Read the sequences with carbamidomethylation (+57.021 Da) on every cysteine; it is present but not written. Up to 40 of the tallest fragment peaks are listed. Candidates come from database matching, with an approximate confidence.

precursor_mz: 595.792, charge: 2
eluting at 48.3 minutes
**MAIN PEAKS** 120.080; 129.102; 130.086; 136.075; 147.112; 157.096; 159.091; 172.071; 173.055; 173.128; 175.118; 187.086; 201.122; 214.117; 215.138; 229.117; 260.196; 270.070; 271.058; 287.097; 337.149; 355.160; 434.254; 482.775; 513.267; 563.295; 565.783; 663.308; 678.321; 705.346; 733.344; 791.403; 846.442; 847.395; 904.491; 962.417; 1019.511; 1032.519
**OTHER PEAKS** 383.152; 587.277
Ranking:
  [Carbamyl]-QDILDEMRK (99%)
Modifications: carbamylation on the N-terminus; Molecular formula: C48H83N15O18S; Calculated monoisotopic mass: 1189.5761 Da; Backbone bonds with an ion: 7 of 8; Taxon: Homo sapiens; Measured neutral mass: 1189.569 Da; Residues the ladder does not order: M7-R8
Fragment matches:
ion	m/z
y1-18	129.10
y1-17	130.09
y1	147.11
b1	172.07
internal DI-28	201.12
internal DI	229.12
b2-17	270.07
b2	287.10
b3-17	383.15
y3	434.25
b4	513.27
y4	563.30
precursor-17^2+	587.28
y5	678.32
y6	791.40
y7	904.49
y8	1019.51

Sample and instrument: The sample is from Homo sapiens. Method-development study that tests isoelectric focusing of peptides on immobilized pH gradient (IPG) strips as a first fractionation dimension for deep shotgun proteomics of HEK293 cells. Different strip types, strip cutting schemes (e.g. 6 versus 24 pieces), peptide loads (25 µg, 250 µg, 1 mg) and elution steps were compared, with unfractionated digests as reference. Enzymatic digestion was performed using trypsin. MS2 fragmentation method: HCD.